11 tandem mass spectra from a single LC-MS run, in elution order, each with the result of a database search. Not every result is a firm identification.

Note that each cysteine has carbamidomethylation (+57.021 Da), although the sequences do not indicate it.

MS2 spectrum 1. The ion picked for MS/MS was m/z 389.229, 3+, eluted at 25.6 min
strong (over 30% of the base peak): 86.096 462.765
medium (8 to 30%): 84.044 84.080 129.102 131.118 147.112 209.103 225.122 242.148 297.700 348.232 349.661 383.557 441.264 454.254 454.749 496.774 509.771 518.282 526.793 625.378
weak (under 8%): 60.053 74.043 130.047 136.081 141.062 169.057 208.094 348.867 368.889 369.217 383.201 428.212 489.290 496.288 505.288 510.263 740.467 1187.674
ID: LQGEIAHVK(carb)K
Conf.: 0.85
Close rivals: other [0.15]
PTMs: carbamylation on K9
Chemical formula: C51H88N16O15
Source protein: Keratin, type II cytoskeletal 2 epidermal (KRT2, P35908)
Residues: 406-415
Annotation: 86.096 -> L/I immonium, 462.765 -> y8^2, 518.282 -> y9-17^2, 242.148 -> b2, 84.080 -> K-17 immonium, 225.122 -> b2-17, 147.112 -> y1, 625.378 -> y5, 84.044 -> E-18 immonium, 526.793 -> y9^2, 454.254 -> y8-17^2, 129.102 -> y1-18, 209.103 -> int. AH, 428.212 -> b4

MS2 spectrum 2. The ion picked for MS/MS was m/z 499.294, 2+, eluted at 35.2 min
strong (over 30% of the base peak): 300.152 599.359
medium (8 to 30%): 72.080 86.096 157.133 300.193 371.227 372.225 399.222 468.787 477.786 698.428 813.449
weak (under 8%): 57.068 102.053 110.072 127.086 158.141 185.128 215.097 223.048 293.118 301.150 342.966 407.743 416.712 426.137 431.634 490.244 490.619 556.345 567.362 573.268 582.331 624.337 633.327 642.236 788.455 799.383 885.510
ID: LADVPGK(carb)VR
Conf.: 0.40
Close rivals: other [0.60]
Annotation: 599.359 -> y5, 300.152 -> b3, 371.227 -> a4, 813.449 -> y7, 399.222 -> b4, 86.096 -> L/I immonium, 157.133 -> a2, 72.080 -> V immonium, 698.428 -> y6, 185.128 -> b2, 582.331 -> y5-17

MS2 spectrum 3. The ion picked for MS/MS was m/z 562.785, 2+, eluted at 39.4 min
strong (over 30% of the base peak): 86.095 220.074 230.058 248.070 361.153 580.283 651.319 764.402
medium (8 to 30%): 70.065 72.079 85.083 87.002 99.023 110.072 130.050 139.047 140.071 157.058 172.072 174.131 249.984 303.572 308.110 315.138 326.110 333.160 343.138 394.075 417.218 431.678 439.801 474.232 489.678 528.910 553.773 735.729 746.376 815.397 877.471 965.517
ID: CSILAYNQR
Conf.: 0.90
PTMs: only the fixed ones
Chemical formula: C47H77N15O15S
Annotation: 580.283 -> y4, 86.095 -> L/I immonium, 764.402 -> y6, 651.319 -> y5, 361.153 -> b3, 220.074 -> a2, 230.058 -> b2-18, 248.070 -> b2, 474.232 -> b4, 343.138 -> b3-18, 553.773 -> parent-18^2, 417.218 -> y3, 333.160 -> a3

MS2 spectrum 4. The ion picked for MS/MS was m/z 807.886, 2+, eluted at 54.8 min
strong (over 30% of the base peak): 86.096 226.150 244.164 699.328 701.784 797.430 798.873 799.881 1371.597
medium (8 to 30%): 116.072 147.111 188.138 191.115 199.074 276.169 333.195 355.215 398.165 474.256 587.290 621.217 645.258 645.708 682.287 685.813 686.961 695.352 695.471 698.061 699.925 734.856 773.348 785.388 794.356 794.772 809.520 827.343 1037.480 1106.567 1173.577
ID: no confident match

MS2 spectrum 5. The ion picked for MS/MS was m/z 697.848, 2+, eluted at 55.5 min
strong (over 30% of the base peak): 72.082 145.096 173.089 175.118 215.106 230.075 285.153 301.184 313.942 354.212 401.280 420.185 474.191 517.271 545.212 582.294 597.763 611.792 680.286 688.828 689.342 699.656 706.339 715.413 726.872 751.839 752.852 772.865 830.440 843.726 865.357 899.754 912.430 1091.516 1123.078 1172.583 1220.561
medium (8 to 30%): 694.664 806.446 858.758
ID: LSNLDDANEIIR + a sodium ion in place of a proton (+21.982 Da) (site open)
Conf.: 0.30
Close rivals: other [0.70]
Annotation: 688.828 -> parent-18^2, 175.118 -> y1, 689.342 -> parent-17^2, 680.286 -> b6, 715.413 -> y6, 830.440 -> y7, 401.280 -> y3, 1220.561 -> b11, 865.357 -> b8

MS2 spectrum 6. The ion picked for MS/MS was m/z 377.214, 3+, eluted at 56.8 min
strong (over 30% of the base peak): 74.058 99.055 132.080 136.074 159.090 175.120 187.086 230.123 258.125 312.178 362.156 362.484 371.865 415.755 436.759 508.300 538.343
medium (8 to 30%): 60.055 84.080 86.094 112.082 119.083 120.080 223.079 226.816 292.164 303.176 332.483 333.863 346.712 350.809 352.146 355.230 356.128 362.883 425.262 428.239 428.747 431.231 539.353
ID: AWYK(carb)LIHR
Conf.: 0.90
PTMs: carbamylation on K4
Chemical formula: C54H80N16O11
Source protein: Catalase-peroxidase (perA, I3R5Q4)
Residues: 385-392
Annotation: 436.759 -> y6^2, 136.074 -> Y immonium, 312.178 -> y2, 175.120 -> y1, 159.090 -> W immonium, 538.343 -> y4, 258.125 -> b2, 425.262 -> y3, 428.239 -> y6-17^2, 355.230 -> y5^2, 346.712 -> y5-17^2, 86.094 -> L/I immonium

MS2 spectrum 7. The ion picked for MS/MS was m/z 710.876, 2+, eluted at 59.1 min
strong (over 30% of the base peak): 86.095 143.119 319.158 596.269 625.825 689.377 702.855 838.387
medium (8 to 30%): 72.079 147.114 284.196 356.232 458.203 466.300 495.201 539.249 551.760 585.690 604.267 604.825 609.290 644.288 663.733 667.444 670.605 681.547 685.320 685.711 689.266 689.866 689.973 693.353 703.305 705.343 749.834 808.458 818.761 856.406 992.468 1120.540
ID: GLIQK(carb)ELGGYGDK
Conf.: 0.90
PTMs: carbamylation on K5
Chemical formula: C62H101N17O21
Source protein: 2-oxoglutarate synthase subunit KorA (porA, I3R4C1)
Residues: 575-587
Annotation: 86.095 -> L/I immonium, 596.269 -> y6, 838.387 -> y8, 319.158 -> y3, 143.119 -> a2, 625.825 -> y11^2, 284.196 -> b3, 808.458 -> b7-17, 539.249 -> y5, 1120.540 -> y10-17, 992.468 -> y9-17, 147.114 -> y1

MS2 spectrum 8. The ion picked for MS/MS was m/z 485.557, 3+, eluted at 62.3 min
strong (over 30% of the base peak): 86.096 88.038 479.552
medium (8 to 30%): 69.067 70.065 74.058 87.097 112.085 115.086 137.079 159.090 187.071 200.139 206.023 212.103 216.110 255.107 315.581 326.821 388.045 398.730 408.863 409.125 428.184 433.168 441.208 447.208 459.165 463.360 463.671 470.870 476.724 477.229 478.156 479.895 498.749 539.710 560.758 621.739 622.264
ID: unknown

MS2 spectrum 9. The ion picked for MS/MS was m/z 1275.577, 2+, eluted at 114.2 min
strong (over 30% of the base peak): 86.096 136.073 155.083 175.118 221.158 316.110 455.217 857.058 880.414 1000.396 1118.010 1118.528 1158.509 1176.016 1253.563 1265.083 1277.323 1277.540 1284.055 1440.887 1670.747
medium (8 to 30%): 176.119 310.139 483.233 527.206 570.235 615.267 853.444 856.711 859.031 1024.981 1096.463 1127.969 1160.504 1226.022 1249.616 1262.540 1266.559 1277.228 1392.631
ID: not identified

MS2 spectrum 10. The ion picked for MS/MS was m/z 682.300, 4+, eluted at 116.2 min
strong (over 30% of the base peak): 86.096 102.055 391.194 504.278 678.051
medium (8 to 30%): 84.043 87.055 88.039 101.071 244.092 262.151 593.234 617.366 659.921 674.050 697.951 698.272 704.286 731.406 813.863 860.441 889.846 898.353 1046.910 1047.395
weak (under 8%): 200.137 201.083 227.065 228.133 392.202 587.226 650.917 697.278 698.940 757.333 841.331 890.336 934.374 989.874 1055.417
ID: QDGQEQADDIIAAAESDAENILESR + a calcium ion in place of two protons (+37.947 Da) (site open)
Conf.: 0.40
Close rivals: other [0.60]
Annotation: 86.096 -> L/I immonium, 504.278 -> y4, 678.051 -> parent-17^4, 391.194 -> y3, 102.055 -> E immonium, 262.151 -> y2, 617.366 -> y5, 84.043 -> E-18 immonium, 731.406 -> y6, 101.071 -> a1, 244.092 -> b2, 87.055 -> N immonium, 813.863 -> y15^2, 860.441 -> y7, 88.039 -> D immonium, 757.333 -> y14^2, 228.133 -> int. NI, 227.065 -> b2-17

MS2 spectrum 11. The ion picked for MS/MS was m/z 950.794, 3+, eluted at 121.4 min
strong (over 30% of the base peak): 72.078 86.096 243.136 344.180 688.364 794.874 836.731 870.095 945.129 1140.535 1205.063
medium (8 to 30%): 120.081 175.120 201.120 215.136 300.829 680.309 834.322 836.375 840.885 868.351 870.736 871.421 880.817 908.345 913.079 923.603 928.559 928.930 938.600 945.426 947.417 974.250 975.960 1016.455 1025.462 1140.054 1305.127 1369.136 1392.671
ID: LETVESELHDIAVEEGEFLLAAEER with a sodium ion in place of a proton (+21.982 Da) (unlocalised)
Conf.: 0.40
Close rivals: other [0.60]
Annotation: 243.136 -> b2, 86.096 -> L/I immonium, 72.078 -> V immonium, 688.364 -> y6, 945.129 -> parent-17^3, 344.180 -> b3, 175.120 -> y1, 1369.136 -> y24^2, 120.081 -> F immonium, 1025.462 -> b18^2, 215.136 -> a2, 1016.455 -> b18-18^2, 1392.671 -> y12, 1140.054 -> y20^2

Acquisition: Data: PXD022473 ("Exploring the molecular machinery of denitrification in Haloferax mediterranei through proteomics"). The sample comes from Haloferax mediterranei ATCC 33500. The sample: strain: R-4 (ATCC 33500); material: membrane fraction (detergent micelles); genotype: wild type; treatment: anaerobic with 50 mM nitrate (denitrifying); time: 6 days anaerobic incubation; medium: 20% salt water with 0.5% yeast extract; extract: Triton X-100 solubilised membrane proteins; method: reversed-phase peptide LC, positive ESI QTOF, Auto MS/MS. Digestion protease: trypsin. Fragmentation method: CID.